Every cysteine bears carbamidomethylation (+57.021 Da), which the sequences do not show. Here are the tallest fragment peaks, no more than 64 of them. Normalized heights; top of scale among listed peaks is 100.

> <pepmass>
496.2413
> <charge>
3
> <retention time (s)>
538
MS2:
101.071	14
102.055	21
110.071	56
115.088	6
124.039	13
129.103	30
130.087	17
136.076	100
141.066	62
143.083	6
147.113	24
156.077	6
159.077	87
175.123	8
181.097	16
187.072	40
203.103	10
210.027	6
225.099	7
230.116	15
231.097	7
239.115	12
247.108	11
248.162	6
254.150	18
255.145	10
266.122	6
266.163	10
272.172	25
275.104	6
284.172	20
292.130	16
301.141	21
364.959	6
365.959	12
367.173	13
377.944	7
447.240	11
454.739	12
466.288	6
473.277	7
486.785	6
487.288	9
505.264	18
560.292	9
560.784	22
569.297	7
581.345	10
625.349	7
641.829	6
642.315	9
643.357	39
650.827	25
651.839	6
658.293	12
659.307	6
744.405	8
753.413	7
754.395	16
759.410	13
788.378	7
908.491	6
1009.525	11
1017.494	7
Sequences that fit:
1) GEYQTHQPVYHK - almost certain
Mods: none
Calculated monoisotopic mass: 1485.7001 Da
Intensity explained: 62%
Taxon: Homo sapiens
Neutral mass: 1485.702 Da
Specificity: one end was not made by the enzyme
Stretches of unproven order: G1-E2, H6-Q7, P8-V9
Fragment matches:
Imm-Q 101.071
Imm-E 102.055
Imm-H 110.071
y_1-H2O 129.103
y_1-NH3 130.087
Imm-Y 136.076
y_1 147.113
a_2 159.077
b_2 187.072
QT internal 230.116
TH internal 239.115
y_2-H2O 266.163
y_2 284.172
YQ internal 292.130
QTH internal 367.173
y_3 447.240
y_7 2+ 454.739
y_8 2+ 505.264
y_9-H2O 2+ 560.292
y_9-NH3 2+ 560.784
y_9 2+ 569.297
y_10-NH3 2+ 642.315
y_5 643.357
y_10 2+ 650.827
y_6-NH3 754.395
y_8 1009.525

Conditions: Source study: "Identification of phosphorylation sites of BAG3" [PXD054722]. Species of origin: Homo sapiens. The proteins were cleaved with trypsin. Fragmentation was carried out by HCD, with Q Exactive as the instrument.